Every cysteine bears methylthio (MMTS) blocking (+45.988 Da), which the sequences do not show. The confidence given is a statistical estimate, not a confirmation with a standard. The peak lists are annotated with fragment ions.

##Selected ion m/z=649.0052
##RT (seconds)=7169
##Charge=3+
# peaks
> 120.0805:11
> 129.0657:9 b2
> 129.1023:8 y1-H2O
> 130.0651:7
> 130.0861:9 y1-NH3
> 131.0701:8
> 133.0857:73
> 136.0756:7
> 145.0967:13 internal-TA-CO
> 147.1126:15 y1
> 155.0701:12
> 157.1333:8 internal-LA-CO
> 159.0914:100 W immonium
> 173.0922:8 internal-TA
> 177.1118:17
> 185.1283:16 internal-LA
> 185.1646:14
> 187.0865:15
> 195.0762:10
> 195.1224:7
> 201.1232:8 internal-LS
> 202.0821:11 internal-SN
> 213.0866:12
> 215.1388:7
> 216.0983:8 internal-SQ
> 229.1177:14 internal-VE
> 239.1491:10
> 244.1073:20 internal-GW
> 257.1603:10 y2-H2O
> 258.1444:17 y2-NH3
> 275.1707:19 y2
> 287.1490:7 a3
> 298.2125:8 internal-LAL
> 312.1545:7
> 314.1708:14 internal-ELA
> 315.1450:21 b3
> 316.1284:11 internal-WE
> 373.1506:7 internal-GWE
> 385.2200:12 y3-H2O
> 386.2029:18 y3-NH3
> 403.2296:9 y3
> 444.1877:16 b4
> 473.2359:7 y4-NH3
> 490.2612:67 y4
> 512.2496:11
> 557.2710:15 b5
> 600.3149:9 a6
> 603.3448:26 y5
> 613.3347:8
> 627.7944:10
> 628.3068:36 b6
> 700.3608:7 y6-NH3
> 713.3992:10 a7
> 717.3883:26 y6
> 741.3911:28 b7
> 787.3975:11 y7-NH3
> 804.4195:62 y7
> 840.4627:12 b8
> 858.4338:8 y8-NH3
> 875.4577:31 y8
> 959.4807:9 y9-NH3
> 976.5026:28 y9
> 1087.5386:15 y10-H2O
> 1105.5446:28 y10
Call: AGWELALVETASNLSQQK
Reliability: confident, 99%
Molecular formula: C85H137N23O29 | Mass error: -0.8 ppm | Matched intensity: 78% | Cleavages seen: 16 of 17 | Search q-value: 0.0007 | Precursor neutral mass: 1943.994 Da

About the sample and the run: Sample: Marchantia polymorpha. The digesting enzyme was trypsin. Acquisition details: instrument Orbitrap Exploris 480, fragmentation HCD.